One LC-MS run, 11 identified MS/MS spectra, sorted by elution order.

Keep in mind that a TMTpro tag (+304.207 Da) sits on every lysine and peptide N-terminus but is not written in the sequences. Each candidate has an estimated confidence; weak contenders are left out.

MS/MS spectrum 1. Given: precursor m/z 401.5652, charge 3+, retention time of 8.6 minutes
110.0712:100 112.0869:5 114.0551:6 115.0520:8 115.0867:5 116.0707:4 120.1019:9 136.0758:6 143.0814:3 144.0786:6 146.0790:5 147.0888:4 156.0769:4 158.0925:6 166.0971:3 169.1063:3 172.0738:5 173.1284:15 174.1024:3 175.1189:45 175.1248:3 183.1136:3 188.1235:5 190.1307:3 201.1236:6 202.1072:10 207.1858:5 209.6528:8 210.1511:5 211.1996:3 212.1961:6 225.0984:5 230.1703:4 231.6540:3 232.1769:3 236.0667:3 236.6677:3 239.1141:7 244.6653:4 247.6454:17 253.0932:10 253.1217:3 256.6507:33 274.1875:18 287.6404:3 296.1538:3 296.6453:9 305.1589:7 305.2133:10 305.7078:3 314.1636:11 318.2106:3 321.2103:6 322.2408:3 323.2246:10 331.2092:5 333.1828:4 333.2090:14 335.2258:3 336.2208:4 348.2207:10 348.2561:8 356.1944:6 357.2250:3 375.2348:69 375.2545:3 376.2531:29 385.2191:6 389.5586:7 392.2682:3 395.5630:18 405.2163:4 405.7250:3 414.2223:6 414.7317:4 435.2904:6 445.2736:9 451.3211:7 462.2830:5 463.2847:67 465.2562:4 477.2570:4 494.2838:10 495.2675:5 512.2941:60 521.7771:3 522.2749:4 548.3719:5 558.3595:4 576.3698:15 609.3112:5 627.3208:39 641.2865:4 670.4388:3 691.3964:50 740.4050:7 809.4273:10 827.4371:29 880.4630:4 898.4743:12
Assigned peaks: 110.0712 imm H, 375.2348 y3+, 463.2847 b2+, 512.2941 y4+, 691.3964 b4+, 175.1189 y1+, 627.3208 y5+, 256.6507 y4++, 376.2531 b1+, 827.4371 y7+, 395.5630 precursor-H2O+++, 274.1875 y2+, 247.6454 y4-H2O++, 576.3698 b3+, 173.1284 internal-SL-CO, 314.1636 y5++, 809.4273 y7-H2O+, 494.2838 y4-H2O+, 305.2133 cleaved tag, 253.0932 internal-DH, 445.2736 b2-H2O+, 348.2561 a1+, 239.1141 internal-HT, 305.1589 y5-H2O++, 740.4050 y6+, 435.2904 a2+, 201.1236 internal-SL, 414.2223 y7++, 158.0925 y1-NH3+, 495.2675 y4-NH3+, 225.0984 internal-DH-CO, 609.3112 y5-H2O+, 188.1235 y3++, 548.3719 a3+, 112.0869 imm R-NH3, 414.7317 b5++, 558.3595 b3-H2O+, 405.2163 y7-H2O++, 465.2562 b6++, 183.1136 internal-SL-H2O, 357.2250 y3-H2O+, 405.7250 b5-H2O++
Proposed sequence: ASLDHTVR (confidence 99%)
Monoisotopic mass: 1201.6740 Da
Protein match: Peroxisomal bifunctional enzyme (Ehhadh, Q9DBM2)

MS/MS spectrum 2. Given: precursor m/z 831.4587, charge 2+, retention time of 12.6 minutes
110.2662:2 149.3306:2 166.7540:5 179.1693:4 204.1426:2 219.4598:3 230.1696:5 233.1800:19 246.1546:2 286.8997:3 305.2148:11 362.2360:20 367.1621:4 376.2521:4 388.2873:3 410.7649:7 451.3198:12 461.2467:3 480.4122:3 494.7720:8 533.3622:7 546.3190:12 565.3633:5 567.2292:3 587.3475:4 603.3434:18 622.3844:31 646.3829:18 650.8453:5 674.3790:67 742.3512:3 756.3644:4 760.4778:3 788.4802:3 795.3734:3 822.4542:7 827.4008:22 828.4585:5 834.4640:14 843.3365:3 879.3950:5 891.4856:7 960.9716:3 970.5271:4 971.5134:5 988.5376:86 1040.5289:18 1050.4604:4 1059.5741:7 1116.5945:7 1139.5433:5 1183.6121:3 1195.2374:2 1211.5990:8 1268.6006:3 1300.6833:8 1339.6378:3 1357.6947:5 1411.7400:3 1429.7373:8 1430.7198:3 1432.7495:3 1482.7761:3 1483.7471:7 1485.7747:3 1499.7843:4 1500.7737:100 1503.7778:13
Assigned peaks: 988.5376 y7+, 674.3790 b5+, 622.3844 y3+, 362.2360 b1+, 603.3434 b4+, 646.3829 a5+, 1040.5289 b9+, 834.4640 y5+, 451.3198 y1+, 546.3190 b3+, 305.2148 cleaved tag, 1300.6833 y11+, 1211.5990 b11+, 494.7720 y7++, 891.4856 y6+, 822.4542 precursor-H2O++, 1059.5741 y8+, 1116.5945 y9+, 971.5134 y7-NH3+, 828.4585 b7+, 650.8453 y11++, 565.3633 y2+, 367.1621 internal-PGPD, 970.5271 y7-H2O+
Proposed sequence: GPSGAPGPDGNK (confidence 99%)
Monoisotopic mass: 1660.9030 Da
Protein match: Collagen alpha-2(I) chain (Col1a2, Q01149)

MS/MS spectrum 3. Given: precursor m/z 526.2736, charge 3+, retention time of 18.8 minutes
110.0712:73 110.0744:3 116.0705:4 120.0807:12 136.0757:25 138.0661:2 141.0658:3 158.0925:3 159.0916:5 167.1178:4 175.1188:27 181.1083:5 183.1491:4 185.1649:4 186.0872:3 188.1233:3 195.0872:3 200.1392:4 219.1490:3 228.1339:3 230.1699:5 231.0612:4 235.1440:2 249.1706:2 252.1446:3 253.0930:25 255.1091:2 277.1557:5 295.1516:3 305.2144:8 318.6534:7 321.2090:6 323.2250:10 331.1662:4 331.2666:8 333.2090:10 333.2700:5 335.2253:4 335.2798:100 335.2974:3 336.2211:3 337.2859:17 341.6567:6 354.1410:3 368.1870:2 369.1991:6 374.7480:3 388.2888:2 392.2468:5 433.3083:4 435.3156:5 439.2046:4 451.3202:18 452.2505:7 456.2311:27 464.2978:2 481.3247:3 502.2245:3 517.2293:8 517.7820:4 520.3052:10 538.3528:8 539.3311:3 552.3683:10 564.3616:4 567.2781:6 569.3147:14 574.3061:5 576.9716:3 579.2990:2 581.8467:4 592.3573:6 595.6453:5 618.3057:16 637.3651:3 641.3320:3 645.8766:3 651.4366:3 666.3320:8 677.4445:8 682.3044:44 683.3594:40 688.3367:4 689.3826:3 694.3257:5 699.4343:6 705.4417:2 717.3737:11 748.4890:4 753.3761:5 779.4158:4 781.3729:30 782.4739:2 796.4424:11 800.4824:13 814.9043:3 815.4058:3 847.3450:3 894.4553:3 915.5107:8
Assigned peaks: 110.0712 imm H, 682.3044 b3+, 683.3594 y6+, 781.3729 b4+, 175.1188 y1+, 456.2311 y4+, 618.3057 b3-CH4SO+, 569.3147 y5+, 717.3737 b4-CH4SO+, 796.4424 y7+, 666.3320 y6-NH3+, 305.2144 cleaved tag, 452.2505 b1+, 369.1991 y3+, 567.2781 b2+, 753.3761 a4+, 779.4158 y7-NH3+, 439.2046 y4-NH3+, 158.0925 y1-NH3+, 894.4553 b5+, 295.1516 y2-NH3+
Proposed sequence: M(+15.99)DDVINISGHR (confidence 99%)
Monoisotopic mass: 1575.8000 Da
Protein match: Acetyl-coenzyme A synthetase 2-like, mitochondrial (Acss1, Q99NB1)

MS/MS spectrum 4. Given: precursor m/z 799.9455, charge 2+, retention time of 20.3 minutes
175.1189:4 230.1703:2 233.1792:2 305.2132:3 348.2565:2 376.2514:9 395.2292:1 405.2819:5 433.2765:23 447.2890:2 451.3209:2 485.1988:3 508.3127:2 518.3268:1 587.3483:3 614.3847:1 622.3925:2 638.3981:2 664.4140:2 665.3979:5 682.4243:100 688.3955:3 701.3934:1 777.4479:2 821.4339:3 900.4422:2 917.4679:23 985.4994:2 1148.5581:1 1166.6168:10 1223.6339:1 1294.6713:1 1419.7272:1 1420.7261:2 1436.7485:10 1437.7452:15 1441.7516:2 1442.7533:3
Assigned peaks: 682.4243 y6+, 433.2765 b1+, 917.4679 b6+, 1166.6168 y11+, 665.3979 y6-NH3+, 405.2819 a1+, 175.1189 y1+, 485.1988 internal-PGNTD, 305.2132 cleaved tag, 587.3483 b3+, 900.4422 b6-NH3+, 508.3127 internal-PPTVI, 664.4140 y6-H2O+, 395.2292 internal-PPTV, 701.3934 b4+, 1294.6713 b10-NH3+
Proposed sequence: QPGNTDPPTVIR (confidence 90%)
Monoisotopic mass: 1597.8749 Da
Protein match: Low-density lipoprotein receptor-related protein 2 (Lrp2, A2ARV4)

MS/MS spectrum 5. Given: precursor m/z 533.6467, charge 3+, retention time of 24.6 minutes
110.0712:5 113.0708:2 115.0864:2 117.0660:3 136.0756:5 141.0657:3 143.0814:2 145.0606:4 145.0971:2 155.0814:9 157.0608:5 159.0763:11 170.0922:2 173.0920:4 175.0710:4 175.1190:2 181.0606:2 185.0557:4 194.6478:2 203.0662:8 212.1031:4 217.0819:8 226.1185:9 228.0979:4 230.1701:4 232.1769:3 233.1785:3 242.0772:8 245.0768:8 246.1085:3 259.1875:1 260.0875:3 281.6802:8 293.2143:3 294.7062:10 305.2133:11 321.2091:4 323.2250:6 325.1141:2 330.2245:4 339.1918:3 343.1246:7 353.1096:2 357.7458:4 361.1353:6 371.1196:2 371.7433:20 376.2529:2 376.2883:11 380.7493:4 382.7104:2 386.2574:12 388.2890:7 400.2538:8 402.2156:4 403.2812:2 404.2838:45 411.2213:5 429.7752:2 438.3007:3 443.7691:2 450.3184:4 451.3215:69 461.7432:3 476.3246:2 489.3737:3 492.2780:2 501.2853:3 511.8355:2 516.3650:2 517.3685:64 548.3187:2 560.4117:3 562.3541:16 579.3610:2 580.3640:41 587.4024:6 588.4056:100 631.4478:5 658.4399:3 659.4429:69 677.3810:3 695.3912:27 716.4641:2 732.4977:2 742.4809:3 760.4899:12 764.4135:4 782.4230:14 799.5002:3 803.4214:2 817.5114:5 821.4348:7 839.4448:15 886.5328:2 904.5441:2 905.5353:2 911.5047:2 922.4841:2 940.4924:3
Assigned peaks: 588.4056 b3+, 451.3215 y1+, 659.4429 b4+, 517.3685 b2+, 404.2838 b1+, 580.3640 y2+, 695.3912 y3+, 562.3541 y2-H2O+, 839.4448 y5+, 782.4230 y4+, 760.4899 b5+, 159.0763 internal-TG, 376.2883 a1+, 305.2133 cleaved tag, 155.0814 internal-AT-H2O, 203.0662 internal-SD, 245.0768 internal-DE, 242.0772 internal-GSD-H2O, 217.0819 internal-DE-CO, 281.6802 y2-H2O++, 821.4348 y5-H2O+, 361.1353 internal-TGSD, 411.2213 y5-H2O++, 817.5114 b6+, 631.4478 a4+, 185.0557 internal-SD-H2O, 145.0606 internal-GS, 175.0710 internal-SD-CO, 173.0920 internal-AT, 764.4135 y4-H2O+, 228.0979 internal-TGS-H2O, 560.4117 a3+, 799.5002 b6-H2O+, 260.0875 internal-GSD, 677.3810 y3-H2O+, 246.1085 internal-TGS, 489.3737 a2+, 940.4924 y6+, 141.0657 internal-TG-H2O, 339.1918 y3-H2O++, 742.4809 b5-H2O+, 461.7432 y6-H2O++, 117.0660 internal-GS-CO, 904.5441 b7+, 922.4841 y6-H2O+, 145.0971 internal-AT-CO, 732.4977 a5+, 886.5328 b7-H2O+, 382.7104 y4-H2O++, 115.0864 internal-AA-CO, 143.0814 internal-AA
Proposed sequence: VIAATGSDEK (confidence 99%)
Monoisotopic mass: 1597.9172 Da
Protein match: Quinone oxidoreductase-like protein 2 (Cryzl2, Q3UNZ8)

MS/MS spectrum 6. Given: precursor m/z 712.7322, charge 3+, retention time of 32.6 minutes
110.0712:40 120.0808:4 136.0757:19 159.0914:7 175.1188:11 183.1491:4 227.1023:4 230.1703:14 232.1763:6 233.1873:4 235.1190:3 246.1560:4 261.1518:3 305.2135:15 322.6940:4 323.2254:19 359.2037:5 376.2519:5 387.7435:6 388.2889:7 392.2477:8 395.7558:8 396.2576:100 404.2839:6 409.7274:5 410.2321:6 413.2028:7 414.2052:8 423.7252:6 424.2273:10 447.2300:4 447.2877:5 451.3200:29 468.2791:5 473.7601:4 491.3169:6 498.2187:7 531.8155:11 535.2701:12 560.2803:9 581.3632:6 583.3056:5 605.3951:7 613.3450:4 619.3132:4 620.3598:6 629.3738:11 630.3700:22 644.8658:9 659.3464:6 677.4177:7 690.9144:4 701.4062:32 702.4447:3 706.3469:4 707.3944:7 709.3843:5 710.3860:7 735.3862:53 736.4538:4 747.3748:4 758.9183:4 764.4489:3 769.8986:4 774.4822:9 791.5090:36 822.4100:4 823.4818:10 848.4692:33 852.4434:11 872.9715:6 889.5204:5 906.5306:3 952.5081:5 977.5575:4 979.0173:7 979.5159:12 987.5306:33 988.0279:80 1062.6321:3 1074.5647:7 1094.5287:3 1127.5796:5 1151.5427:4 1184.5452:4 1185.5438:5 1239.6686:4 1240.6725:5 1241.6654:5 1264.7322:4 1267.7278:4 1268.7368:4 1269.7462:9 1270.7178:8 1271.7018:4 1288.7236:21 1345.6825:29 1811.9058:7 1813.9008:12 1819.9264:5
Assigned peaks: 396.2576 y4++, 735.3862 b4+, 791.5090 y4+, 848.4692 b5+, 701.4062 y10++, 1345.6825 b10+, 451.3200 y1+, 1288.7236 y9+, 305.2135 cleaved tag, 531.8155 y7++, 644.8658 y9++, 774.4822 y4-NH3+, 1270.7178 y9-H2O+, 392.2477 b1+, 707.3944 a4+, 1074.5647 b7+, 498.2187 internal-PEGVD, 620.3598 b3+, 872.9715 y13++, 491.3169 b2+, 387.7435 y4-NH3++, 758.9183 y11++, 227.1023 internal-PE, 1271.7018 y9-NH3+, 1062.6321 y7+, 906.5306 y5+
Proposed sequence: SVEDLPEGVDPSRK (confidence 99%)
Monoisotopic mass: 2135.1719 Da
Protein match: Villin-1 (Vil1, Q62468)

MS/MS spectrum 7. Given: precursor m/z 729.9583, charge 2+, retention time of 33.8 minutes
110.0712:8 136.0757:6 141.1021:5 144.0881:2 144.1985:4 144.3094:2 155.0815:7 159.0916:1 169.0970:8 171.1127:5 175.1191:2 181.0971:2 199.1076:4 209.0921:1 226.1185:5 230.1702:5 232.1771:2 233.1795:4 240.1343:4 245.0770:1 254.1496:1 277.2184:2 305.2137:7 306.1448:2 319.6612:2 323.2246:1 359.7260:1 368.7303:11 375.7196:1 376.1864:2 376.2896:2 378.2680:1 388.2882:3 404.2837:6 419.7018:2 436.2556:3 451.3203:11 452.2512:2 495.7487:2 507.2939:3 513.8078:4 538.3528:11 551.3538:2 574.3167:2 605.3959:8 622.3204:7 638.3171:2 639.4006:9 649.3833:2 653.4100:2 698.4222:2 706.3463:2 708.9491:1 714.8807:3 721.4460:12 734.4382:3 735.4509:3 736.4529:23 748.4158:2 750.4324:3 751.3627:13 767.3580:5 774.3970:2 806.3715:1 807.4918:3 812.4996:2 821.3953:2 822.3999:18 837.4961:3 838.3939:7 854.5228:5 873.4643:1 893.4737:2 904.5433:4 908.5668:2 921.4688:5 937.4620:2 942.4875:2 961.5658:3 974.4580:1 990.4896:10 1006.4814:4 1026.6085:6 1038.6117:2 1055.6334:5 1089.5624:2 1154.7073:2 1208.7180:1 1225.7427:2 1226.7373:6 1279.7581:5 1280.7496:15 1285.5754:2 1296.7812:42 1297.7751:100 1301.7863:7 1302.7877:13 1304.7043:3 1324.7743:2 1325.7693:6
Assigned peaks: 721.4460 precursor-NH3++, 451.3203 y1+, 605.3959 y3+, 305.2137 cleaved tag, 404.2837 b1+, 1055.6334 y6+, 854.5228 b4+, 837.4961 b4-NH3+, 376.2896 a1+, 908.5668 y5+, 698.4222 b3+, 551.3538 b2+, 1038.6117 y6-NH3+
Proposed sequence: VFFRPGK (confidence 90%)
Monoisotopic mass: 1457.9004 Da
Protein match: Unconventional myosin-VI (Myo6, Q64331)

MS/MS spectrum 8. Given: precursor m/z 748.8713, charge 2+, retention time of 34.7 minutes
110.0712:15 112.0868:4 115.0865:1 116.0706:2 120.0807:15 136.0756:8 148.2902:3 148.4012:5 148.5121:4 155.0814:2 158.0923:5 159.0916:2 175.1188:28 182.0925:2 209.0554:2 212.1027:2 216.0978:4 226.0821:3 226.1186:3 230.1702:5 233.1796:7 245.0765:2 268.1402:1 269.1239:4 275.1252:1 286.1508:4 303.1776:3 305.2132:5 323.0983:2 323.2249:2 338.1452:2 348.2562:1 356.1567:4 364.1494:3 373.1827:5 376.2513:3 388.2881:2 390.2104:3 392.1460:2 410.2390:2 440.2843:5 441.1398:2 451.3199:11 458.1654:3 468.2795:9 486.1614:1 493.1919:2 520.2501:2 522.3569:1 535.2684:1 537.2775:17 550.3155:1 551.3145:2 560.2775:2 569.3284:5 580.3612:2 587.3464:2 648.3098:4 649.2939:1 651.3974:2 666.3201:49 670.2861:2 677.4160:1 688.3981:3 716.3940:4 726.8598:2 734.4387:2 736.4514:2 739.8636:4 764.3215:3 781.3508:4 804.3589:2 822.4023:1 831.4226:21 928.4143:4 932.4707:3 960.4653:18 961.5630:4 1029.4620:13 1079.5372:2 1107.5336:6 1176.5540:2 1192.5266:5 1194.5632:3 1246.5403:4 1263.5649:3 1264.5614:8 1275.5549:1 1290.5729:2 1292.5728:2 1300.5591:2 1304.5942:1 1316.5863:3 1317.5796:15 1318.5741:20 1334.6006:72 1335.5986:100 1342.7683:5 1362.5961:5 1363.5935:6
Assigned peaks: 666.3201 y5+, 175.1188 y1+, 831.4226 b4+, 960.4653 b5+, 537.2775 y4+, 120.0807 imm F, 1029.4620 y8+, 468.2795 b1+, 136.0756 imm Y, 1107.5336 b6+, 158.0923 y1-NH3+, 305.2132 cleaved tag, 373.1827 y3-NH3+, 569.3284 b2+, 440.2843 a1+, 286.1508 y2-NH3+, 928.4143 y7+, 781.3508 y6+, 716.3940 b3+, 112.0868 imm R-NH3, 648.3098 y5-H2O+, 739.8636 precursor-H2O++, 390.2104 y3+, 303.1776 y2+, 932.4707 a5+, 1194.5632 b7+, 764.3215 y6-NH3+, 364.1494 internal-TFD, 688.3981 a3+, 1079.5372 a6+, 1176.5540 b7-H2O+, 520.2501 y4-NH3+, 493.1919 internal-TFDE, 551.3145 b2-H2O+, 392.1460 internal-FDE, 649.2939 y5-NH3+
Proposed sequence: YTFDEFSQR (confidence 99%)
Monoisotopic mass: 1495.7268 Da
Protein match: Unconventional myosin-VIIb (Myo7b, Q99MZ6)

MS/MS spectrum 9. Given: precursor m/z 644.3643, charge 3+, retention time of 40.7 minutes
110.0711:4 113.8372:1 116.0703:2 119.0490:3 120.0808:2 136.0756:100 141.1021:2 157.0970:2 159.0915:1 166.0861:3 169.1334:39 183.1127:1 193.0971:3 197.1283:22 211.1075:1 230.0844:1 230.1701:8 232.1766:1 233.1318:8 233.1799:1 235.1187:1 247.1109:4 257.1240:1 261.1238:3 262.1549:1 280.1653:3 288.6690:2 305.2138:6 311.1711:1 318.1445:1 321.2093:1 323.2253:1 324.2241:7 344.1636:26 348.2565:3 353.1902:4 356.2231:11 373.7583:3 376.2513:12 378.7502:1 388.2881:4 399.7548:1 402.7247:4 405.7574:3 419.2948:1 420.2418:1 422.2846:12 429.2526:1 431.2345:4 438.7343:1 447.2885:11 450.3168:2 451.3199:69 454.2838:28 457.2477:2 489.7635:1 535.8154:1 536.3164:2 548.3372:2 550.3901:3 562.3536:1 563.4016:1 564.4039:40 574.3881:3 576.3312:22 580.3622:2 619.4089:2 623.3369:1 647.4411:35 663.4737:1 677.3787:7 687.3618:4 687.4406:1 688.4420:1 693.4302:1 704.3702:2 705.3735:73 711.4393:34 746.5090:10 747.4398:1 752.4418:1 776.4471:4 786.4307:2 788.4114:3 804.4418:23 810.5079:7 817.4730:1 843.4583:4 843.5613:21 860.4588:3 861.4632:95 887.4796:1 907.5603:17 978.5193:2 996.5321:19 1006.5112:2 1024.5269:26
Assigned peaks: 136.0756 imm Y, 861.4632 b6+, 705.3735 b4+, 451.3199 y1+, 564.4039 y2+, 169.1334 internal-PV-CO, 647.4411 y3-CH4SO+, 711.4393 y3+, 454.2838 y5++, 344.1636 internal-PVM(+15.99), 1024.5269 b7+, 804.4418 b5+, 197.1283 internal-PV, 576.3312 b3+, 843.5613 y5-CH4SO+, 996.5321 a7+, 907.5603 y5+, 376.2513 b1+, 422.2846 y5-CH4SO++, 356.2231 y3++, 447.2885 b2+, 746.5090 y4-CH4SO+, 677.3787 a4+, 324.2241 y3-CH4SO++, 810.5079 y4+, 305.2138 cleaved tag, 247.1109 internal-VM(+15.99), 776.4471 a5+, 843.4583 b6-H2O+, 687.3618 b4-H2O+, 348.2565 a1+, 405.7574 y4++, 373.7583 y4-CH4SO++, 261.1238 internal-YP, 457.2477 internal-PVM(+15.99)I, 548.3372 a3+, 786.4307 b5-H2O+, 1006.5112 b7-H2O+, 536.3164 y6++ isotope, 157.0970 internal-VG, 535.8154 y6++, 318.1445 internal-GYP, 419.2948 a2+, 693.4302 y3-H2O+
Proposed sequence: AAEEVGYPVM(+15.99)IK (confidence 99%)
Monoisotopic mass: 1930.0731 Da
Protein match: Acetyl-CoA carboxylase 1 (Acaca, Q5SWU9)

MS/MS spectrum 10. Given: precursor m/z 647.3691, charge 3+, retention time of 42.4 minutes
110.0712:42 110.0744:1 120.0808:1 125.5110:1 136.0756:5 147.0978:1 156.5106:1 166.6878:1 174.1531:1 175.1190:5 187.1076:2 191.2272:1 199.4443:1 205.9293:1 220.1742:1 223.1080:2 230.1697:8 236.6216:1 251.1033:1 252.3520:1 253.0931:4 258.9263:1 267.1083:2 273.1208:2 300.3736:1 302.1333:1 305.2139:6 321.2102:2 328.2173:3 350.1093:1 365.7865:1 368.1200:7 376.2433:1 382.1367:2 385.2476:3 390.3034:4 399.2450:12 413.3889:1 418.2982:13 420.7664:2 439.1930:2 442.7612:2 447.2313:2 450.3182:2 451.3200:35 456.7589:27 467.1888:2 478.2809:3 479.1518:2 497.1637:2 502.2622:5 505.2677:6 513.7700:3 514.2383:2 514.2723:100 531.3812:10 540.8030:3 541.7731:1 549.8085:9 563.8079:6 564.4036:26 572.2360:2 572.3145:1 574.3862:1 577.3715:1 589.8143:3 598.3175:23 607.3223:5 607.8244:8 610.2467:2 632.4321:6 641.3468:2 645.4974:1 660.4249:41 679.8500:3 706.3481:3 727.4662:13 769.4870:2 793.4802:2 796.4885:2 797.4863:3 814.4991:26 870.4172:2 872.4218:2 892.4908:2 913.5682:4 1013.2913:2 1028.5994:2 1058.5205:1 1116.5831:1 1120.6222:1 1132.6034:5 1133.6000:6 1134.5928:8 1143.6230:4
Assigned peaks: 514.2723 b6++, 110.0712 imm H, 660.4249 b3+, 451.3200 y1+, 456.7589 b5++, 814.4991 y4+, 564.4036 y2+, 598.3175 b8-H2O++, 418.2982 b1+, 727.4662 y3+, 399.2450 b4++, 531.3812 b2+, 368.1200 internal-HDD, 505.2677 b6-H2O++, 632.4321 a3+, 563.8079 b7++, 305.2139 cleaved tag, 607.3223 b8++, 136.0756 imm Y, 390.3034 a1+, 253.0931 internal-HD, 913.5682 y5+, 1143.6230 y7+, 679.8500 b9-H2O++, 797.4863 b4+, 1028.5994 y6+, 467.1888 internal-HDDV, 267.1083 internal-EH, 796.4885 y4-H2O+, 223.1080 internal-SY-CO, 497.1637 internal-EHDD, 187.1076 internal-VS, 382.1367 internal-EHD, 769.4870 a4+, 572.3145 y7++, 251.1033 internal-SY, 302.1333 internal-DVS
Proposed sequence: ILEHDDVSYLK (confidence 99%)
Monoisotopic mass: 1939.0912 Da
Protein match: Ganglioside-induced differentiation-associated protein 1-like 1 (Gdap1l1, Q8VE33)

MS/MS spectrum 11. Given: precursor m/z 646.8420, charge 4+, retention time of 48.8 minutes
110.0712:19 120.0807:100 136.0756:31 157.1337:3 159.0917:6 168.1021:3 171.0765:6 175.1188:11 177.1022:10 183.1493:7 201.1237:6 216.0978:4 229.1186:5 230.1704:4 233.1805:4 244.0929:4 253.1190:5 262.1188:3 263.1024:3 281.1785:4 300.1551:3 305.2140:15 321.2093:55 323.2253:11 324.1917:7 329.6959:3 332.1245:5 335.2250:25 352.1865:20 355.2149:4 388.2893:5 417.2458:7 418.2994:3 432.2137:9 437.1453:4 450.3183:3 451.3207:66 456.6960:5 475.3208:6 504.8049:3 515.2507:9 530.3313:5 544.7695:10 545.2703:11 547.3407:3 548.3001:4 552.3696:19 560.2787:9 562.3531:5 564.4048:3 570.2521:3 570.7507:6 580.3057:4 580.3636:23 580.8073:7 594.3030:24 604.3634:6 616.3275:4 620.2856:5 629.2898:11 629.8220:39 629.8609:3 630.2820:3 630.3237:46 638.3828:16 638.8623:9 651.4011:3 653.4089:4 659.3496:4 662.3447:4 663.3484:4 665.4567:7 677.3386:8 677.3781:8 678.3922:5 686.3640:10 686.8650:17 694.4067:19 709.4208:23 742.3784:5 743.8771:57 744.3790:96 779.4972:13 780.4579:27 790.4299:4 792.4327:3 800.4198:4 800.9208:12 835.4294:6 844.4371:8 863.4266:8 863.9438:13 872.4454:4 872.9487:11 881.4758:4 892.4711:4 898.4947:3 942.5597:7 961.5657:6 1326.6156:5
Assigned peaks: 120.0807 imm F, 744.3790 b12++ isotope, 451.3207 y1+, 743.8771 b12++, 630.3237 b10++ isotope, 629.8220 b10++, 594.3030 b9++, 580.3636 y2+, 694.4067 y3+, 305.2140 cleaved tag, 545.2703 b8++ isotope, 544.7695 b8++, 686.3640 b11++, 432.2137 b5++, 677.3781 y3-NH3+, 863.4266 b5+, 835.4294 b14-NH3++, 562.3531 y2-H2O+, 881.4758 y5-NH3+, 800.4198 b13++, 872.4454 b15++, 300.1551 internal-AID, 898.4947 y5+
Proposed sequence: GDRDDGPAVAIDLSGFNEK (confidence 99%)
Monoisotopic mass: 2583.3426 Da
Protein match: Plastin-1 (Pls1, Q3V0K9)

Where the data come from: The specimen is from Mus musculus. The protease used was trypsin. Fragmented using HCD.